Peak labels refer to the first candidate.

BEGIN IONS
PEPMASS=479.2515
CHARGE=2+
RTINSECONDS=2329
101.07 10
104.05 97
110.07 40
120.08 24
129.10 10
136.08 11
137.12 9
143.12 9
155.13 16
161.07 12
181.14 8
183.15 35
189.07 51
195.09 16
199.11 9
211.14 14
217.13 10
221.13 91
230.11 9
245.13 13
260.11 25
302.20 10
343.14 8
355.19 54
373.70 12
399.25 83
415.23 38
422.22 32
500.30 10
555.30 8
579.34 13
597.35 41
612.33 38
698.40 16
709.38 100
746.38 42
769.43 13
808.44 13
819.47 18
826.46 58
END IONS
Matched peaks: imm M at 104.05; imm F at 120.08; y1-H2O at 137.12; y1 at 155.13; a2 at 161.07; b2 at 189.07; int TP at 199.11; int PF-CO at 217.13; int GAT at 230.11; int PF at 245.13; b3 at 260.11; y2 at 302.20; b4-H2O at 343.14; y3 at 399.25; y4 at 500.30; y5-H2O at 579.34; y5 at 597.35; y6 at 698.40; y7 at 769.43; y8-H2O at 808.44; y8 at 826.46
Candidates, best first:
#1 MGATPTPFK[+8.0142] [99%]
Mods: a heavy SILAC label on K9 | Elemental formula: C37[13C]6H68N8[15N]2O12S | Precursor mass error: +0.4 ppm | Bond coverage: 8 of 8 | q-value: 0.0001 | Species: Homo sapiens | Stretches of unproven order: none

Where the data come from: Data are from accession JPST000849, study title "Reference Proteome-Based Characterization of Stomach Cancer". Species sampled: Homo sapiens. Recorded for this sample: strain: MKN-74; material: cells; health: stomach cancer; fraction: fraction 7. Digestion protease: trypsin. Spectra were acquired by HCD fragmentation; the instrument was Q Exactive.